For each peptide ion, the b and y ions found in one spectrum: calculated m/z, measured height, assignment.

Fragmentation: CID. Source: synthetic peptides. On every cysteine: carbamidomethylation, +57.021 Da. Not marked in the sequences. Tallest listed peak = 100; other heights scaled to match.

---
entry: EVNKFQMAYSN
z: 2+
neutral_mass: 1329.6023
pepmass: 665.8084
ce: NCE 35
mz: [948.461,551.753,474.734,1111.524,585.234,383.156,599.782,601.287,746.383,877.424,220.093,454.193,860.361,556.266,618.325,713.292]
relInt: [100.0,71.4,38.1,23.8,19.0,14.3,14.3,14.3,14.3,14.3,9.5,9.5,9.5,4.8,4.8,4.8]
ann: ["b8","y9(2+)","b8(2+)","b9","y5","y3","b10(2+)","y10(2+)","b6","b7","y2","y4","y7","b9(2+)","b5","y6"]

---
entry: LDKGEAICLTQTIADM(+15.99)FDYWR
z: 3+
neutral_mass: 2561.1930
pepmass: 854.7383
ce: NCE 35
mz: [1119.456,1048.419,727.398,1019.977,1101.561,918.408,665.837,524.262,639.289,786.357,722.379,1232.541,815.411,933.392,757.898,1000.513,361.198,614.314,1194.548,887.429,962.463,1333.588,543.277,615.313,781.851,888.929,616.774,731.327,1010.469,1229.620,1330.667,667.298,838.393,1103.501,551.284,560.232,974.950,1443.751,357.213,500.760,467.200,1074.990,1167.548,1461.647,444.218,1514.788]
relInt: [100.0,44.0,37.0,29.0,25.0,24.0,21.0,19.0,19.0,18.0,16.0,15.0,14.0,14.0,13.0,13.0,12.0,12.0,11.0,10.0,8.0,8.0,7.0,7.0,7.0,7.0,6.0,6.0,6.0,6.0,6.0,5.0,5.0,5.0,4.0,4.0,4.0,4.0,3.0,3.0,2.0,2.0,2.0,2.0,1.0,1.0]
ann: ["y8","y7","b7","b18(2+)","b10","y14(2+)","b12(2+)","y3","y4","y5","b13(2+)","y9","b15(2+)","y6","b14(2+)","b9","y2","b6","b20(2+)","b8","b17(2+)","y10","b5","b11(2+)","y12(2+)","b16(2+)","y9(2+)","y11(2+)","y16(2+)","b11","b12","y10(2+)","y13(2+)","y18(2+)","b10(2+)","y8(2+)","y15(2+)","b13","b3","b9(2+)","y6(2+)","y17(2+)","y19(2+)","y11","b8(2+)","b14"]

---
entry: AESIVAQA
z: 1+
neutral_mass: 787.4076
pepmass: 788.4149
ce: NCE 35
mz: [699.367,571.309,500.271,388.219,588.335,401.203,501.303,289.151,288.119]
relInt: [100.0,57.0,45.0,17.0,17.0,7.0,4.0,3.0,2.0]
ann: ["b7","b6","b5","y4","y6","b4","y5","y3","b3"]

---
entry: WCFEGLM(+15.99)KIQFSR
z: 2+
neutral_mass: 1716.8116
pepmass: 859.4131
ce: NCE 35
mz: [1095.598,537.278,686.358,766.373,650.362,778.457,1371.709,1224.641,347.117,925.492,1181.548,409.219,623.228,793.334,519.792,1068.464,1309.607,494.186,1038.576,548.303,680.250,1543.707,940.369,1456.675,655.307,262.151,772.357,612.824,728.841,463.250,591.278,1531.740]
relInt: [100.0,80.0,59.0,57.0,55.0,47.0,42.0,37.0,33.0,30.0,30.0,24.0,20.0,18.0,14.0,14.0,14.0,13.0,13.0,9.0,8.0,8.0,7.0,7.0,6.0,5.0,5.0,3.0,3.0,2.0,1.0,1.0]
ann: ["y9","y4","y11(2+)","y12(2+)","y5","y6","y11","y10","b2","y7","b9","y3","b4","b6","y8(2+)","b8","b10","b3","y8","y9(2+)","b5","b12","b7","b11","b10(2+)","y2","b12(2+)","y10(2+)","b11(2+)","y7(2+)","b9(2+)","y12"]

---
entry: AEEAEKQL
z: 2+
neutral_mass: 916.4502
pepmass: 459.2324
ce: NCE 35
mz: [717.378,786.363,201.087,588.335,393.685,658.304,517.298,330.130,388.255,530.209,401.167,260.160,359.193,132.102,423.714,259.153,329.656]
relInt: [100.0,84.0,68.0,46.0,43.0,32.0,26.0,25.0,25.0,24.0,19.0,13.0,7.0,4.0,4.0,2.0,2.0]
ann: ["y6","b7","b2","y5","b7(2+)","b6","y4","b3","y3","b5","b4","y2","y6(2+)","y1","y7(2+)","y4(2+)","b6(2+)"]

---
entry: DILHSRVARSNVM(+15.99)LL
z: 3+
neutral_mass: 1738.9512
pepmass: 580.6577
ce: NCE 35
mz: [748.394,804.936,756.427,674.876,699.885,245.186,631.356,625.342,229.118,479.261,509.789,524.804,566.293,568.320,692.365,392.221]
relInt: [100.0,74.0,21.0,16.0,14.0,6.0,6.0,3.0,2.0,2.0,2.0,2.0,2.0,2.0,2.0,1.0]
ann: ["b13(2+)","b14(2+)","y13(2+)","b12(2+)","y12(2+)","y2","y11(2+)","b11(2+)","b2","b4","y9(2+)","b9(2+)","b5","b10(2+)","y6","y3"]

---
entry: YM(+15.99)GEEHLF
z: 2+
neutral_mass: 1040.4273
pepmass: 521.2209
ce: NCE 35
mz: [731.336,438.681,382.139,311.106,763.272,439.689,545.272,279.170,878.371,497.170,876.356,416.229,368.127,166.086,674.314,626.213]
relInt: [100.0,35.0,23.0,21.0,21.0,8.0,8.0,7.0,7.0,6.0,6.0,5.0,4.0,3.0,2.0,1.0]
ann: ["y6","b7(2+)","b6(2+)","b2","b6","y7(2+)","y4","y2","y7","b4","b7","y3","b3","y1","y5","b5"]

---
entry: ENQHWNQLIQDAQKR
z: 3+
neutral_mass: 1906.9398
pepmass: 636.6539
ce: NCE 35
mz: [745.395,700.376,768.905,617.337,858.479,550.315,607.336,429.743,502.310,832.934,469.199,251.658,373.201,431.272,486.285,509.210,525.741,889.956,1050.475,244.093,582.283,695.290,867.421,937.391,971.563]
relInt: [100.0,71.4,66.7,47.6,38.1,33.3,28.6,23.8,23.8,19.0,14.3,9.5,9.5,9.5,9.5,9.5,9.5,9.5,9.5,4.8,4.8,4.8,4.8,4.8,4.8]
ann: ["y6","y11(2+)","y12(2+)","y5","y7","y9(2+)","y10(2+)","y7(2+)","y4","y13(2+)","b7(2+)","y4(2+)","y6(2+)","y3","y8(2+)","b4","b8(2+)","y14(2+)","b8","b2","b9(2+)","b5","b14(2+)","b7","y8"]

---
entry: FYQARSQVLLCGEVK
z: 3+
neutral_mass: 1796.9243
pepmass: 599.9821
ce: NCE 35
mz: [744.404,680.374,592.276,705.360,547.293,490.751,818.444,826.417,311.139,776.882,432.245,441.217,980.495,409.726,439.198,917.512,666.336,683.850,881.426,353.184,644.856,246.181,459.260,510.235,566.805,1093.579,216.626,296.642,333.672,712.361]
relInt: [100.0,32.0,26.0,26.0,22.0,20.0,19.0,11.0,9.0,8.0,7.0,6.0,6.0,5.0,5.0,5.0,4.0,4.0,4.0,3.0,3.0,2.0,2.0,2.0,2.0,2.0,1.0,1.0,1.0,1.0]
ann: ["y13(2+)","y12(2+)","y5","y6","b9(2+)","b8(2+)","y7","b14(2+)","b2","b13(2+)","y4","b7(2+)","b8","y7(2+)","b3","y8","b5","b11(2+)","b7","y6(2+)","y11(2+)","y2","y8(2+)","b4","y10(2+)","b9","y4(2+)","y5(2+)","b5(2+)","b12(2+)"]

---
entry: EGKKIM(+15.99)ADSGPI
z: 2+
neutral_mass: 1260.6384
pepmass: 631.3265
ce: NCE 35
mz: [566.805,565.779,229.155,889.445,538.294,373.208,556.345,1033.498,706.308,286.176,559.272,976.477,703.381,947.487,488.235,774.418,443.261,445.226,474.247,488.742,517.253,819.392]
relInt: [100.0,81.8,72.7,68.2,54.5,45.5,36.4,31.8,27.3,22.7,22.7,22.7,18.2,18.2,13.6,13.6,9.1,9.1,9.1,9.1,9.1,9.1]
ann: ["y11(2+)","b11(2+)","y2","b8","y10(2+)","y4","b5","b10","y7","y3","y6","b9","b6","y9","y5","b7","b4","b8(2+)","y9(2+)","b9(2+)","b10(2+)","y8"]

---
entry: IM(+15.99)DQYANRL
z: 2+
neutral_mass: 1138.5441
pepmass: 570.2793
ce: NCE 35
mz: [879.432,504.732,473.283,636.346,513.737,402.246,261.127,764.405,667.276,376.154,504.212,288.203,738.313,852.356,440.220,1026.467,382.706]
relInt: [100.0,56.0,53.0,39.0,36.0,26.0,21.0,21.0,14.0,13.0,13.0,9.0,7.0,6.0,5.0,5.0,2.0]
ann: ["y7","b8(2+)","y4","y5","y8(2+)","y3","b2","y6","b5","b3","b4","y2","b6","b7","y7(2+)","y8","y6(2+)"]

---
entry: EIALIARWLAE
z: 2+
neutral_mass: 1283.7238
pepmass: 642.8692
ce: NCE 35
mz: [569.343,1066.641,745.399,533.824,219.098,858.483,1042.604,540.339,611.376,767.477,243.134,1137.678,674.362,953.557,518.261,427.255,521.806,578.348,477.282,971.567,314.171,332.182]
relInt: [100.0,92.0,36.0,29.0,27.0,22.0,21.0,17.0,17.0,17.0,16.0,16.0,15.0,15.0,12.0,11.0,9.0,9.0,8.0,7.0,6.0,3.0]
ann: ["b10(2+)","b9","y6","b9(2+)","y2","y7","y9","b5","b6","b7","b2","b10","y5","b8","y4","b4","y9(2+)","y10(2+)","b8(2+)","y8","b3","y3"]

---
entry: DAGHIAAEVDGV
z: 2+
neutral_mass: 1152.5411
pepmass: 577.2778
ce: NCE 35
mz: [864.421,765.353,518.246,979.448,519.764,636.310,290.135,389.203,565.273,432.714,490.228,1036.469,494.236,589.283,175.108,484.246,967.484,383.180,660.320,187.071,244.093,381.152,773.404]
relInt: [100.0,98.0,88.0,46.0,42.0,39.0,30.0,25.0,22.0,21.0,20.0,20.0,8.0,8.0,7.0,6.0,5.0,4.0,4.0,2.0,2.0,2.0,1.0]
ann: ["b9","b8","y5","b10","y11(2+)","b7","y3","y4","b6","b9(2+)","b10(2+)","b11","b5","y6","y2","y10(2+)","y10","b8(2+)","y7","b2","b3","b4","y8"]